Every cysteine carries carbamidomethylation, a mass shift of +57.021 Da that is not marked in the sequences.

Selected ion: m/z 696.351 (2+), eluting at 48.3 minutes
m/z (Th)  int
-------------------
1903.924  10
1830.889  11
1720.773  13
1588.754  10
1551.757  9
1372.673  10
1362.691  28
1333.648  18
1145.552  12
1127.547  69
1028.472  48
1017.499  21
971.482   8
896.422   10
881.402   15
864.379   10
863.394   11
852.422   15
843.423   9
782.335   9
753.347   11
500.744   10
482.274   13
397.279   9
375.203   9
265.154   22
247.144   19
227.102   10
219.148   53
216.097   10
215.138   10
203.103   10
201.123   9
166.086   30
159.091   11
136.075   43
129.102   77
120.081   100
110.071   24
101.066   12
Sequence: FVQSSGEHGVVVF, secure
Formula: C64H94N16O19 | Calculated mass: 1390.6881 Da | Cleavages seen: 6 of 12 | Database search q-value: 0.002 | Order taken from the database: F1-V2, G6-V10
Fragment annotation: y1+ = 166.086, y2+ = 265.154, y8+ = 843.423, y10+ = 1017.499, y11+ = 1145.552, b2+ = 247.144, b3+ = 375.203, b10+ = 1028.472, b11+ = 1127.547, a2+ = 219.148, internal-QS = 216.097, immonium H = 110.071, immonium F = 120.081

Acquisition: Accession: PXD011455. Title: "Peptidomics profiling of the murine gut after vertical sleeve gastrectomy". Sample organism: Mus musculus. Recorded for this sample: extract: 80% acetonitrile supernatant, HLB solid phase extraction, reduced and alkylated peptides. Prep note: protease digestion skipped. Spectra were acquired on Q Exactive.